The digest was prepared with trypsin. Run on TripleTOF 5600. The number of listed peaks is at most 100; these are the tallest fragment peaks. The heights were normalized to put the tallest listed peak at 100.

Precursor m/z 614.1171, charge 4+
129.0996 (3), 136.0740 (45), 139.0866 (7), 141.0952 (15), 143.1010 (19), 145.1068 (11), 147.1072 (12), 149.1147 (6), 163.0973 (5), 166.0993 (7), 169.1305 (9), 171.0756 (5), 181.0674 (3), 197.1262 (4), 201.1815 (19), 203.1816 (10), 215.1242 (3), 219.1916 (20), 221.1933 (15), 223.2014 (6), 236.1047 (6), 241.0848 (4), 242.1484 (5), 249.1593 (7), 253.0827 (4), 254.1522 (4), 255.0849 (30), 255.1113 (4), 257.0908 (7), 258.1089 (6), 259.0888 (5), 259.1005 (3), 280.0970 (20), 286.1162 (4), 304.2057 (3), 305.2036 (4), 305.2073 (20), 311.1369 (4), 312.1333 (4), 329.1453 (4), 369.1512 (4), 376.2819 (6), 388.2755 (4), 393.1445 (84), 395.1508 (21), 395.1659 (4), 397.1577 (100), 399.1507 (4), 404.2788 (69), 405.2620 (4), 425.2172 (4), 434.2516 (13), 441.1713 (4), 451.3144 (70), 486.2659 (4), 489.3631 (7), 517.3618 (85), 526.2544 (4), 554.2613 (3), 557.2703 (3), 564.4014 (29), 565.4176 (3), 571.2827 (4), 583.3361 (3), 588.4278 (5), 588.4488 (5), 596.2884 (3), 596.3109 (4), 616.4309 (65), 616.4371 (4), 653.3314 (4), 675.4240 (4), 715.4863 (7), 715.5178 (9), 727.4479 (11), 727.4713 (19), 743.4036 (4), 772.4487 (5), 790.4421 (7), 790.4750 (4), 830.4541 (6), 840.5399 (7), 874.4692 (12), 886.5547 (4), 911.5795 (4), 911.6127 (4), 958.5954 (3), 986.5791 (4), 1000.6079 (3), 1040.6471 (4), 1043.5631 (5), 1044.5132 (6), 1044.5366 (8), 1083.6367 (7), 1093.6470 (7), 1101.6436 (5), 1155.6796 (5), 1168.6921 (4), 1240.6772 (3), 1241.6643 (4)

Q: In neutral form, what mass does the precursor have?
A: The calculation (m/z − 1.00728) × 4 returns 2452.439 Da.

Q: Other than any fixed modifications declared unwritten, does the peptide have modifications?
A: Yep: an iTRAQ 8-plex tag on the N-terminus and an iTRAQ 8-plex tag on K18.

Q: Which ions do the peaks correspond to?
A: 451.3144 [y1], 564.4014 [y2], 727.4713 [y3], 840.5399 [y4], 911.5795 [y5], 1040.6471 [y6], 1168.6921 [y7], 404.2788 [b1], 517.3618 [b2], 616.4309 [b3], 715.4863 [b4], 886.5547 [b7], 1000.6079 [b8], 1101.6436 [b9], 1083.6367 [b9-H2O], 1155.6796 [b10-NH3], 376.2819 [a1], 489.3631 [a2], 588.4488 [a3], 329.1453 [internal QEA], 136.0740 [imm(Y)]

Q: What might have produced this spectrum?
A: (itraq8)-VIVVGGGNTALQEALYLK(itraq8)
Reliability: very strong, 99%

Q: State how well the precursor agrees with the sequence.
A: The computed m/z is 614.1201; the error is therefore -5.0 ppm.

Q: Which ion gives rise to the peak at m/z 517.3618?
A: Peak at m/z 517.3618, assigned b2: the first 2 residues (VI), charge 1+.

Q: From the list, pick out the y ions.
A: y1, y2, y3, y4, y5, y6 and y7.